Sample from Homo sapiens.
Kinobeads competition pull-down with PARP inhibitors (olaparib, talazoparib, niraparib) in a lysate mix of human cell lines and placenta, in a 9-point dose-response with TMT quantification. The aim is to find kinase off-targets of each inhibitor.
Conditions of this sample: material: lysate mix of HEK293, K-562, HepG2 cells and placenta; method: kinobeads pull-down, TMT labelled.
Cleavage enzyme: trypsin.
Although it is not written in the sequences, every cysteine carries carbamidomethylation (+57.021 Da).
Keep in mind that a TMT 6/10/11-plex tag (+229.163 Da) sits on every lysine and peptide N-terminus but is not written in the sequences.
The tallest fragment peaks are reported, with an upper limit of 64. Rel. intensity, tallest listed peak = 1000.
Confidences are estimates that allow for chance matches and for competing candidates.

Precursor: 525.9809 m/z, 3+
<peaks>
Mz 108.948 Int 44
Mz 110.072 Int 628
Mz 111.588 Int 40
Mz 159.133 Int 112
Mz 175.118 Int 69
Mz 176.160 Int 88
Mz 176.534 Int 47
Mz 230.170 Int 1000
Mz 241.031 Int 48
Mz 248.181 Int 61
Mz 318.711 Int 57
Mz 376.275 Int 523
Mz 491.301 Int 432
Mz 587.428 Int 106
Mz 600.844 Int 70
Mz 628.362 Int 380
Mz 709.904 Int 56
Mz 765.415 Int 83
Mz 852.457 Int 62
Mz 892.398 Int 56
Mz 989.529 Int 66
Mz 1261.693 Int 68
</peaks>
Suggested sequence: KHSHHDK (secure)
Modified residues: only the fixed ones; Theoretical neutral mass: 1574.9250 Da; Mass error: -2.6 ppm; Explained intensity: 82%; Backbone bonds with an ion: 6 of 6; Observed mass: 1574.921 Da
Identified fragments: imm. H (110.072), cleaved tag (230.170), y1 (376.275), y2 (491.301), b1 (587.428), b6(2+) (600.844), y3 (628.362), y4 (765.415), y5 (852.457), y6 (989.529)